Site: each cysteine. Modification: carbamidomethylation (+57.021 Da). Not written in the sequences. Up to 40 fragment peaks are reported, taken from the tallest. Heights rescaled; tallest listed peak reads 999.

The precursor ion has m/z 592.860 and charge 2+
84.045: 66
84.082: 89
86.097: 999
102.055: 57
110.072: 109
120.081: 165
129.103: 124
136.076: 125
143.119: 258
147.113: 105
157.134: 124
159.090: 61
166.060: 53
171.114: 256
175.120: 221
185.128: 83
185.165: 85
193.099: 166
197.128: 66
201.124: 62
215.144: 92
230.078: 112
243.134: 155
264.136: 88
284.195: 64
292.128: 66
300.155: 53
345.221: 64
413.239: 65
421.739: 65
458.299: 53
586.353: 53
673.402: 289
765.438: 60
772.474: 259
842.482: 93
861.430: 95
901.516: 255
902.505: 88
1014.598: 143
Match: no confident match
Measured neutral mass: 1183.705 Da

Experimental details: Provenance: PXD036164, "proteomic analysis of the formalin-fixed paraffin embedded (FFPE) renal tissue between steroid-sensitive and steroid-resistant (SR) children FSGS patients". The sample material stems from Homo sapiens. Conditions of this sample: material: kidney biopsy, formalin-fixed paraffin-embedded; clinical group: focal segmental glomerulosclerosis (children). Digestion of the proteins employed trypsin. Mass spectrometer: Q Exactive HF. Fragmentation method: HCD.